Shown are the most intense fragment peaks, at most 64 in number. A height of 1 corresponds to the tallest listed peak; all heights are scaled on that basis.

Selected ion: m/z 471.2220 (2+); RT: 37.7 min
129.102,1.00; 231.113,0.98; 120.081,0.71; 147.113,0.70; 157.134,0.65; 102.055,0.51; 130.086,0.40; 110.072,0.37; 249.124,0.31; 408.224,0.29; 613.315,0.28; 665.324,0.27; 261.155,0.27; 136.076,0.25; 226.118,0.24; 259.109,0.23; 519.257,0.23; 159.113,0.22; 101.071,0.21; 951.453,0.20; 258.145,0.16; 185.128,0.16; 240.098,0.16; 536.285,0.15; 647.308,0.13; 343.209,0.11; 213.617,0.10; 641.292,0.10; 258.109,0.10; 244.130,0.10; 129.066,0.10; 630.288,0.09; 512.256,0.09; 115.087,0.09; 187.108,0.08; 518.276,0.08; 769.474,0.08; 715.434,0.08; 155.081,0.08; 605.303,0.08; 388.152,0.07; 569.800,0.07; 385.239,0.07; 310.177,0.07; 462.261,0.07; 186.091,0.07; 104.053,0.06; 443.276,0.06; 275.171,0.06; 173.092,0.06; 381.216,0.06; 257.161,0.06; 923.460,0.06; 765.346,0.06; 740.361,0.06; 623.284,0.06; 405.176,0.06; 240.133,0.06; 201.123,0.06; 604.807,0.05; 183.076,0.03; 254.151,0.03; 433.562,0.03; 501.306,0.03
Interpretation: EFEQFNK
Probability: 0.99
Molecular formula: C43H60N10O14
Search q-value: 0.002
Protein: Syndetin (Vps50, Q8CI71)
Protein positions: 822-828
Assigned peaks:
101.071  imm Q
102.055  a1
120.081  imm F
129.102  y1-H2O
130.086  y1-NH3
147.113  y1
244.130  y2-NH3
249.124  a2
259.109  b2-H2O
261.155  y2
388.152  b3-H2O
405.176  internal-FEQ
408.224  y3
518.276  y4-H2O
519.257  y4-NH3
536.285  y4
647.308  y5-H2O
665.324  y5

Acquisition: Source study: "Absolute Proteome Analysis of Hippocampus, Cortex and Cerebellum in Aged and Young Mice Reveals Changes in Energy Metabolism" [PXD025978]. Source species: Mus musculus. Sample conditions: strain: C57BL/10J; extract: SDS lysate, MED FASP LysC and trypsin digest. Cleavage enzyme: trypsin. Instrument: Q Exactive HF (fragmentation by HCD).